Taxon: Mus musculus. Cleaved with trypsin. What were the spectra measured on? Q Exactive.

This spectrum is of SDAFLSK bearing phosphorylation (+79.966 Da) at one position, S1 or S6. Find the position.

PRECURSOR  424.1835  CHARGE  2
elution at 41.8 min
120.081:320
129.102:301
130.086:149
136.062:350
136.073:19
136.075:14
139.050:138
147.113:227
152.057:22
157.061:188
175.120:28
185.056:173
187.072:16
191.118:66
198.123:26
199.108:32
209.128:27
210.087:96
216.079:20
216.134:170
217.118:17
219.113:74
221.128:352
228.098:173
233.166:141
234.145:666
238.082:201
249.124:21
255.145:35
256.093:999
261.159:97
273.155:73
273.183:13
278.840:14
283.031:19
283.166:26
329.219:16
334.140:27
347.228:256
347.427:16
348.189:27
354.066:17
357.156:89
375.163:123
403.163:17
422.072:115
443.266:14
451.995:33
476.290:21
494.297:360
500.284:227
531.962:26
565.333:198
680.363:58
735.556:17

S1 accounts for y2 at 234.145, y3 at 347.228 and y4 at 494.297, which S6 cannot do. Site assignment: S1 (S[+79.9663]DAFLSK).

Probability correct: 99%
Identified fragments:
120.081 → imm(F)
129.102 → y1-H2O
130.086 → y1-NH3
147.113 → y1
185.056 → b2-H3PO4
187.072 → int(DA)
191.118 → int(AF-CO)
216.134 → y2-H2O
217.118 → y2-NH3
219.113 → int(AF)
233.166 → int(FL-CO)
234.145 → y2
256.093 → b3-H3PO4
261.159 → int(FL)
283.031 → b2
283.166 → y5^2+
329.219 → y3-H2O
334.140 → int(DAF)
347.228 → y3
348.189 → int(FLS)
354.066 → b3
403.163 → b4-H3PO4
476.290 → y4-H2O
494.297 → y4
565.333 → y5
680.363 → y6